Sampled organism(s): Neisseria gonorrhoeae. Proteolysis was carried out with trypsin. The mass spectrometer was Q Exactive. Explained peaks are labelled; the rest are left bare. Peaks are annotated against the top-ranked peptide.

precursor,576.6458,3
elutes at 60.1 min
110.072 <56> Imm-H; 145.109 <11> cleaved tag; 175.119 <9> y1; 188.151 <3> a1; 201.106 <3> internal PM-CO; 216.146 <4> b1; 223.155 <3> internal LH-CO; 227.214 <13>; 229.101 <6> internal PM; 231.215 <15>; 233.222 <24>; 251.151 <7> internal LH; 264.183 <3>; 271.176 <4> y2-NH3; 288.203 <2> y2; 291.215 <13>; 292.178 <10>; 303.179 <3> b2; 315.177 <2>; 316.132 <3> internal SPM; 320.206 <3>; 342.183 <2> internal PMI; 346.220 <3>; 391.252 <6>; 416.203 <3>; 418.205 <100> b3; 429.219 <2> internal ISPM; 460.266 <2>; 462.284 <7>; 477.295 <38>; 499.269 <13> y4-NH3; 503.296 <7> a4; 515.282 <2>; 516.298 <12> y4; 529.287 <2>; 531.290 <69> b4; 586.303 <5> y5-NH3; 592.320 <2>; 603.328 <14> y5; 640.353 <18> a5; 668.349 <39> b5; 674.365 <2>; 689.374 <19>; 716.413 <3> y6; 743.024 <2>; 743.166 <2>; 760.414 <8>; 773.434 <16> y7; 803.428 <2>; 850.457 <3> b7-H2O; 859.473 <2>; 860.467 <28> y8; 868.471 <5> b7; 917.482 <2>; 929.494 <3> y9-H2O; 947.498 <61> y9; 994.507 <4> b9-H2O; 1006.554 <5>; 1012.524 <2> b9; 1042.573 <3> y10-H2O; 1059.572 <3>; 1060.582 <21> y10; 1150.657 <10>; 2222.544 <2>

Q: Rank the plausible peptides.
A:
* (+144.10)-ASDLHLSSGISPMIR	99%